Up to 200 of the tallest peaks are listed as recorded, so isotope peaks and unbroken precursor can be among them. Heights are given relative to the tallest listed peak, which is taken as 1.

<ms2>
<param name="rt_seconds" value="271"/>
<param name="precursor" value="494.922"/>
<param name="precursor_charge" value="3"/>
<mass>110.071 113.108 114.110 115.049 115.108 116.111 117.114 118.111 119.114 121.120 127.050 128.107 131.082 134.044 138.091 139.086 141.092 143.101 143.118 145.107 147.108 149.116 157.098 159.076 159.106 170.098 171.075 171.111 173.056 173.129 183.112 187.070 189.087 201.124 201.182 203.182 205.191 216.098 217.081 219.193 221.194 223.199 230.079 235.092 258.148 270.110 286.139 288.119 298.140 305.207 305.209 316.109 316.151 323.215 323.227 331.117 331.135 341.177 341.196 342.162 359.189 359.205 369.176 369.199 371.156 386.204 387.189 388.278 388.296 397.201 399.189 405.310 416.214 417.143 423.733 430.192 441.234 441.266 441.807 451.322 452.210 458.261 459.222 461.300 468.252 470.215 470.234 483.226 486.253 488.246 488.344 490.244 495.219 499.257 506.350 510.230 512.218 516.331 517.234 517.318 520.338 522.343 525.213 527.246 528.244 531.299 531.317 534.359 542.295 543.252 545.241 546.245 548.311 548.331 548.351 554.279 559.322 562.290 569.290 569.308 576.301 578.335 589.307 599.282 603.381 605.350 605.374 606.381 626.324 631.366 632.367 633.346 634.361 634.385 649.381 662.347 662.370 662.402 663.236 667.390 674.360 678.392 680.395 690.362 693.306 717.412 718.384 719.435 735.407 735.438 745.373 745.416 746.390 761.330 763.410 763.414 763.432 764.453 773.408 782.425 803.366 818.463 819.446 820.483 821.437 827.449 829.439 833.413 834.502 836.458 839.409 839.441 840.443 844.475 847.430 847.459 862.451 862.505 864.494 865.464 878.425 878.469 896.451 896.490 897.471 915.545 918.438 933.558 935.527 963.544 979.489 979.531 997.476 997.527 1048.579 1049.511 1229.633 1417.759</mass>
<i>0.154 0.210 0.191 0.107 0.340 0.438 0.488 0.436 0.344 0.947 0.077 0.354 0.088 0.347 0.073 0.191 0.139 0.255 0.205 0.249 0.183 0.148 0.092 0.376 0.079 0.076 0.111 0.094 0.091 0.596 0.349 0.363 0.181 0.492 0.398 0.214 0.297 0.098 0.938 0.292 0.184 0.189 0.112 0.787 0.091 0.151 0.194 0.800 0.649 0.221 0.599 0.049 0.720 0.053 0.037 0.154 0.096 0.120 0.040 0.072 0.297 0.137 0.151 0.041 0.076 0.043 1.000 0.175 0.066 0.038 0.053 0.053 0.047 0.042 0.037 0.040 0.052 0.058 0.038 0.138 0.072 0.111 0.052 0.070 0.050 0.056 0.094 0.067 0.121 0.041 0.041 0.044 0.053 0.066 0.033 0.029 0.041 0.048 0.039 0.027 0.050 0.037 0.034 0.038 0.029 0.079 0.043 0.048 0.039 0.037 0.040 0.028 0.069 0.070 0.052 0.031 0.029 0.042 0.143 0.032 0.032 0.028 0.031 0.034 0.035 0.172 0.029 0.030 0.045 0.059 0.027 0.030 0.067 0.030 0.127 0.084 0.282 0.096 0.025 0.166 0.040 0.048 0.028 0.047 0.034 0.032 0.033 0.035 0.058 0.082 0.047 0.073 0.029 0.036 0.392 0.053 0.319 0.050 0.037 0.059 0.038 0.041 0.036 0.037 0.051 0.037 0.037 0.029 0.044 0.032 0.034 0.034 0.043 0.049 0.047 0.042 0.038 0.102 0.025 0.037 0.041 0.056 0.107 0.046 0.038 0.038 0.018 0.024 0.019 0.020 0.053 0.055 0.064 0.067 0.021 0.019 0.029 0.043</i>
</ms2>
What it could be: {"VTDAVTGGDK[iTRAQ8plex]TD": 0.99}
Monoisotopic mass: 1481.7516 Da | Explained intensity: 47% | Precursor neutral mass: 1481.744 Da
Fragment annotation: 387.189 (b4); 121.120 (tag reporter); 217.081 (y2-H2O); 288.119 (int TDA); 235.092 (y2); 316.151 (b3); 298.140 (b3-H2O); 173.129 (a2); 201.124 (b2); 117.114 (tag reporter); 116.111 (tag reporter); 118.111 (tag reporter); 183.112 (b2-H2O); 134.044 (y1); 119.114 (tag reporter); 115.108 (tag reporter); 113.108 (tag reporter); 286.139 (int DAV); 114.110 (tag reporter); 667.390 (y3); 270.110 (int TDA-H2O); 369.176 (b4-H2O); 569.290 (b6-H2O); 649.381 (y3-H2O); 486.253 (b5); 230.079 (int GGD); 458.261 (a5); 896.451 (y6); 216.098 (int TGG); 997.527 (y7); 499.257 (y7 2+); 782.425 (y4); 878.469 (y6-H2O); 979.489 (y7-H2O); 821.437 (y5-H2O); 468.252 (b5-H2O); 626.324 (b7-H2O); 490.244 (y7-H2O 2+); 839.441 (y5)

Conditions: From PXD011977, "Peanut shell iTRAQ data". The analysed material came from Arachis hypogaea. Experimental condition: run type: fraction series; material: shell; extract: high-pH reversed-phase peptide fraction; itraq channels: mixed treatment conditions. Protease for the digest: trypsin. Spectra were acquired on TripleTOF 5600.